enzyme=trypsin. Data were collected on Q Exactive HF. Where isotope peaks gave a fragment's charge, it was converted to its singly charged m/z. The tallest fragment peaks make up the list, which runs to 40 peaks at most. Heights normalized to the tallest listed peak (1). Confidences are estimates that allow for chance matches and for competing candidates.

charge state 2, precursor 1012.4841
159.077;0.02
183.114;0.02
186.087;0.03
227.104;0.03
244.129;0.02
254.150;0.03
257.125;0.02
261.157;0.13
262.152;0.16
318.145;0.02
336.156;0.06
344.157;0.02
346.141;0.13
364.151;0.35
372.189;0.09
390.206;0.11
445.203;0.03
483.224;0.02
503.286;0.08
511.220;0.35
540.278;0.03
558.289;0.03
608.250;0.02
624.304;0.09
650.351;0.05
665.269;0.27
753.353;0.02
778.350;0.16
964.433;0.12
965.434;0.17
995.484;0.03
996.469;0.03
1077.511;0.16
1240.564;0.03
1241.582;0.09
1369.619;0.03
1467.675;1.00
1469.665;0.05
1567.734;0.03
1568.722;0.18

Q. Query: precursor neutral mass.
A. The calculation (m/z − 1.00728) × 2 returns 2022.954 Da.

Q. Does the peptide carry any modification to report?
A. Yes. The peptide carries the following: carbamidomethylation on C14.

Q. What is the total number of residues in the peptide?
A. 18 amino acid residues.

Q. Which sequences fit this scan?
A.
1. LSAGQTPEYLWIGC(+57.02)ADSR: 0.99

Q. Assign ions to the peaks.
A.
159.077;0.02 [unknown]
183.114;0.02 [b2-H2O]
186.087;0.03 [unknown]
227.104;0.03 [unknown]
244.129;0.02 [unknown]
254.150;0.03 [b3-H2O]
257.125;0.02 [AGQ internal]
261.157;0.13 [unknown]
262.152;0.16 [y2]
318.145;0.02 [unknown]
336.156;0.06 [unknown]
344.157;0.02 [SAGQ internal]
346.141;0.13 [unknown]
364.151;0.35 [unknown]
372.189;0.09 [unknown]
390.206;0.11 [unknown]
445.203;0.03 [unknown]
483.224;0.02 [unknown]
503.286;0.08 [unknown]
511.220;0.35 [unknown]
540.278;0.03 [b6-H2O]
558.289;0.03 [b6]
608.250;0.02 [y5]
624.304;0.09 [unknown]
650.351;0.05 [unknown]
665.269;0.27 [y6]
753.353;0.02 [unknown]
778.350;0.16 [y7]
964.433;0.12 [y8]
965.434;0.17 [unknown]
995.484;0.03 [unknown]
996.469;0.03 [unknown]
1077.511;0.16 [y9]
1240.564;0.03 [y10]
1241.582;0.09 [unknown]
1369.619;0.03 [y11]
1467.675;1.00 [unknown]
1469.665;0.05 [unknown]
1567.734;0.03 [y13]
1568.722;0.18 [unknown]

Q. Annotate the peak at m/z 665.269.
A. The ion y6 gives the peak at m/z 665.269; it corresponds to the last 6 residues (GCADSR), charge 1+.

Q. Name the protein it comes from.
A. Carbonic anhydrase (VDGE_03820, A0A444RUQ9), residues 135 to 152 (other genes whose proteins hold it: 1).

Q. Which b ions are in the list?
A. b6.

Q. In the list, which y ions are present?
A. y2, y5, y6, y7, y8, y9, y10, y11 and y13.